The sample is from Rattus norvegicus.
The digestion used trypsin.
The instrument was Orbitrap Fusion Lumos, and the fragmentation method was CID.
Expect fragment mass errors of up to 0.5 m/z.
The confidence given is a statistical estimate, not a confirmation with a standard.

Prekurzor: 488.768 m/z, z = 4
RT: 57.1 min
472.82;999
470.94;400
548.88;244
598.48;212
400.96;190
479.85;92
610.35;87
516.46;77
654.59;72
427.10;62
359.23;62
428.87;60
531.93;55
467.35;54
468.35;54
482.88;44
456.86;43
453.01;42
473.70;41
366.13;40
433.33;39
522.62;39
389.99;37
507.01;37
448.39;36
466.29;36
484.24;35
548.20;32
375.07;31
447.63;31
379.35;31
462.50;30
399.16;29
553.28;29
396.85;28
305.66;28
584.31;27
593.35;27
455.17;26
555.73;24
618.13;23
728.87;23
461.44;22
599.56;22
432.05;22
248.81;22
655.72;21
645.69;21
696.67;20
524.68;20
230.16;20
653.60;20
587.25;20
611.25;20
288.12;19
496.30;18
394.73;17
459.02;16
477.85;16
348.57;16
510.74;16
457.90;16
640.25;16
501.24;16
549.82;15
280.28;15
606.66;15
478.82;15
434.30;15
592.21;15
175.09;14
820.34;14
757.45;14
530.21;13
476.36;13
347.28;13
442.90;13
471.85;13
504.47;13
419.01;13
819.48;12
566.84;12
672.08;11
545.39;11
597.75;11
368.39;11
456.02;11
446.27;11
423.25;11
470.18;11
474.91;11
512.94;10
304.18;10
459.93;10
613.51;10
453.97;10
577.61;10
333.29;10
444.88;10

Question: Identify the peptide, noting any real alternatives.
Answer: [+229.1629]-K[+229.1629]HEAGDVM[+15.9949]GGHAIR, probability 0.99

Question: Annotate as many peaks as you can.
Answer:
b6++: 548.88
b7++: 598.48
y6+: 610.35
y3+: 359.23
y8++: 428.87
y7++: 379.35
y5+: 553.28
y6+ isotope: 611.25

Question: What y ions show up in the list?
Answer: y3, y5, y6, y7 and y8.

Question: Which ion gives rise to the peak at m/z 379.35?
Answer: m/z 379.35 represents y7++, namely the last 7 residues (MGGHAIR), charge 2+.

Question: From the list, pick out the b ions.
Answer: b6 and b7.